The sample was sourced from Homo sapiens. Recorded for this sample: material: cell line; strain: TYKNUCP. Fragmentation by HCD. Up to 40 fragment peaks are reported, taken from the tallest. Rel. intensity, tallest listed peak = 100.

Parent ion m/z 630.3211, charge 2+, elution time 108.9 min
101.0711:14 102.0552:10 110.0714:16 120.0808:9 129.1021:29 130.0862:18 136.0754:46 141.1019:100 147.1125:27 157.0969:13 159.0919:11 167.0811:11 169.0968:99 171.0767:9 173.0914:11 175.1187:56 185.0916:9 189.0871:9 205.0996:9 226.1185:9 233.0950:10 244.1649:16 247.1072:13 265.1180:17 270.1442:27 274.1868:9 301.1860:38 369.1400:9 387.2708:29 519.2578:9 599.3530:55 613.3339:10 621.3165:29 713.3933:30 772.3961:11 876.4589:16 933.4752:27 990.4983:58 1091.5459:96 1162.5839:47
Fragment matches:
* 175.1187 = y1 +R
* 274.1868 = y2 +V
* 387.2708 = y3 +L
* 599.3530 = y5 +PD
* 713.3933 = y6 +N
* 876.4589 = y7 +Y
* 933.4752 = y8 +G
* 990.4983 = y9 +G
* 1091.5459 = y10 +T
* 1162.5839 = y11 +A
* 169.0968 = b2 +PA
* 270.1442 = b3 +T
* 141.1019 = a2
* 621.3165 = parent-H2O++
* 173.0914 = AT internal
* 136.0754 = imm(Y)
Call: PATGGYNPDLVR 99%
PTMs: none; Calculated monoisotopic mass: 1258.6306 Da; Precursor mass error: -2.3 ppm; Observed mass: 1258.628 Da; Residues the ladder does not order: P8-D9